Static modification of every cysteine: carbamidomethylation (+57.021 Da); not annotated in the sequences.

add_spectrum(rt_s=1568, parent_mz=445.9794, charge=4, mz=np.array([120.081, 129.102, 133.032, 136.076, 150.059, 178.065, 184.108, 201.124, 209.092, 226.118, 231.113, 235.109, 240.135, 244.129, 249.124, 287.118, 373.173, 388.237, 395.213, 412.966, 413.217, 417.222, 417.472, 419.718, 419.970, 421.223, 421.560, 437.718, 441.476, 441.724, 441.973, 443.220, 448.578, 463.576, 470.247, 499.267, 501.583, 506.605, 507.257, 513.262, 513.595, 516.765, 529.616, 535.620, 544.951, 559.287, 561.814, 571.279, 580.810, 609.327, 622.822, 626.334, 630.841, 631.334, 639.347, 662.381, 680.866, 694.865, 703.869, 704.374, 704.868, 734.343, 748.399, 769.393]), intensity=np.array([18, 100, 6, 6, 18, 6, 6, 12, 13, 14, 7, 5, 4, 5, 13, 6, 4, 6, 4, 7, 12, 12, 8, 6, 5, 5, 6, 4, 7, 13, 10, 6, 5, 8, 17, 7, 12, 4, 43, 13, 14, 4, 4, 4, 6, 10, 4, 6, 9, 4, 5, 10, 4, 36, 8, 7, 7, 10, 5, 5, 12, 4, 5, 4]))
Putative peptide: DKEFTKRAAYQRHM
P(correct): 0.99
Modifications: none | Elemental formula: C77H121N25O22S | Calculated monoisotopic mass: 1779.8839 Da | Precursor error: +2.6 ppm
Identified fragments: {"150.059": "y1", "287.118": "y2", "443.220": "y3", "571.279": "y4", "734.343": "y5", "516.765": "y8++", "580.810": "y9++", "631.334": "y10++", "421.223": "y10+++", "704.868": "y11++", "470.247": "y11+++", "769.393": "y12++", "513.262": "y12+++", "417.222": "y13++++", "244.129": "b2", "373.173": "b3", "622.822": "y10-NH3++", "226.118": "b2-H2O", "441.476": "parent-H2O++++", "441.724": "parent-NH3++++", "120.081": "Imm-F", "136.076": "Imm-Y", "417.472": "y13++++ M+1", "421.560": "y10+++ M+1", "441.973": "parent-NH3++++ M+1", "513.595": "y12+++ M+1"}

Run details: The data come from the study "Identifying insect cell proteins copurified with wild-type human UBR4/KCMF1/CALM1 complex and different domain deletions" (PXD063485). The sample was sourced from Trichoplusia ni. Experimental condition: strain: High Five cells; material: purified recombinant human UBR4/KCMF1/CALM1 complex with copurified insect proteins; extract: HisTrap affinity and size-exclusion purification. enzyme=Asp-N. Setup: Orbitrap Exploris 480, HCD.